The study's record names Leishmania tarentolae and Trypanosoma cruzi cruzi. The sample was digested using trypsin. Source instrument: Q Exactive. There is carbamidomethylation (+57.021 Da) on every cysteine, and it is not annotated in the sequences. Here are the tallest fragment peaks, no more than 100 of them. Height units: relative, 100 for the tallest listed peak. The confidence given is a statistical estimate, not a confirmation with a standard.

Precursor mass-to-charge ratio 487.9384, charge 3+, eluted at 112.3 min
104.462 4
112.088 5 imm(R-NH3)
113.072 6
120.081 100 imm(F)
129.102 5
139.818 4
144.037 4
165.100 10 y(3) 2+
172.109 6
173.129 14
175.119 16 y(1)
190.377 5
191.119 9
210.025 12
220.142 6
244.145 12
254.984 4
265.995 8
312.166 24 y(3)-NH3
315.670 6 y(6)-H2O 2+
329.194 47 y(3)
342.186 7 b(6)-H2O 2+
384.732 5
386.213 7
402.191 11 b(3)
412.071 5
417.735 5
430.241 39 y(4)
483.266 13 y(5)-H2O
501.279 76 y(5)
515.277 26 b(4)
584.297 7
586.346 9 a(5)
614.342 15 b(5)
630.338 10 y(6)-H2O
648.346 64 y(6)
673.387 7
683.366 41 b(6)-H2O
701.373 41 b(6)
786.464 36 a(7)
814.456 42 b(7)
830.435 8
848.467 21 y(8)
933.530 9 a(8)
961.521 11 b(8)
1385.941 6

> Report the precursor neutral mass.
The calculation (m/z − 1.00728) × 3 returns 1460.793 Da.

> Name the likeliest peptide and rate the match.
{"MRNIVSLFATPGR": 0.99}

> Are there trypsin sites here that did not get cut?
1 missed, following R2.

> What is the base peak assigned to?
The peak at m/z 120.081 is imm(F): the immonium ion of phenylalanine.

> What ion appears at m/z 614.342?
m/z 614.342, ion b(5), the first 5 residues (MRNIV), charge 1+.

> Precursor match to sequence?
+0.8 ppm, based on a calculated m/z of 487.9380.